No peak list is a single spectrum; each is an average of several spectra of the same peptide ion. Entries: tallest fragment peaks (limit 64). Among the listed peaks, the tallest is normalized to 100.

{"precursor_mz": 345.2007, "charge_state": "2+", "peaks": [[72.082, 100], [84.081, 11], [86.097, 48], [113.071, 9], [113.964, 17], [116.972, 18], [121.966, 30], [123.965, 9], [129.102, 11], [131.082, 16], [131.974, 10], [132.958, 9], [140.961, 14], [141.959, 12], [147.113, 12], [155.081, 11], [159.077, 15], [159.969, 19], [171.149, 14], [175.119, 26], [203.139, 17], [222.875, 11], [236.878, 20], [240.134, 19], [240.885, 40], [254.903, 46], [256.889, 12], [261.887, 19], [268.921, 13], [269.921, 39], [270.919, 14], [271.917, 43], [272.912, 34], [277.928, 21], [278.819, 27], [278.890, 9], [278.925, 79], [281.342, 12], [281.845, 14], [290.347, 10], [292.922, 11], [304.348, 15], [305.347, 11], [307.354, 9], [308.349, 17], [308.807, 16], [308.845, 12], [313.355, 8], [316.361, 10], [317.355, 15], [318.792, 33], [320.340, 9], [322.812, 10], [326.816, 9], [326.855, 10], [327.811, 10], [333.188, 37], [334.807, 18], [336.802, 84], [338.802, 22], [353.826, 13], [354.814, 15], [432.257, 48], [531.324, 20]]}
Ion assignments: 175.119 y1; 333.188 y3; 432.257 y4; 531.324 y5; 159.077 b2; 240.134 b3-18; 131.082 a2; 72.082 V immonium
Best hit: GTVVTGR
Est. probability: 75%
Alternatives: TGVVTGR (5%)

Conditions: The sample under study is from Escherichia coli. The fragments were produced by HCD.